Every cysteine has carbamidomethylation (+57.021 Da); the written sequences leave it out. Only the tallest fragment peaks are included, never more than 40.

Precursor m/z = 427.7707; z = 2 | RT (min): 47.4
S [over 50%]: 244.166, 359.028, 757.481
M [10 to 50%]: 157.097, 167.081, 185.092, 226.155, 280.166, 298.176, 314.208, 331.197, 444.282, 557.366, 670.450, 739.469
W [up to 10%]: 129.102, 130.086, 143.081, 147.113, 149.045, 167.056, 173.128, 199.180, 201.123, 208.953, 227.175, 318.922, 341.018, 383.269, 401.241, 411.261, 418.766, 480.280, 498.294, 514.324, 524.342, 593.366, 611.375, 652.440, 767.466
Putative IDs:
  PSLLLSPK (99%)
Molecular formula: C40H71N9O11 | Mass error: -0.5 ppm | Bonds covered: 7 of 7 | Species: Homo sapiens | Observed mass: 853.527 Da
Fragment assignments: {"129.102": "y1-H2O", "130.086": "y1-NH3", "147.113": "y1", "157.097": "a2", "167.081": "b2-H2O", "173.128": "internal-SL-CO", "185.092": "b2", "199.180": "internal-LL-CO", "201.123": "internal-SL", "226.155": "y2-H2O", "227.175": "internal-LL", "244.166": "y2", "280.166": "b3-H2O", "298.176": "b3", "314.208": "internal-SLL", "331.197": "y3", "411.261": "b4", "418.766": "precursor-H2O++", "444.282": "y4", "524.342": "b5", "557.366": "y5", "593.366": "b6-H2O", "611.375": "b6", "652.440": "y6-H2O", "670.450": "y6", "739.469": "y7-H2O", "757.481": "y7"}

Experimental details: Sample origin: Homo sapiens. Precursors were fragmented using HCD.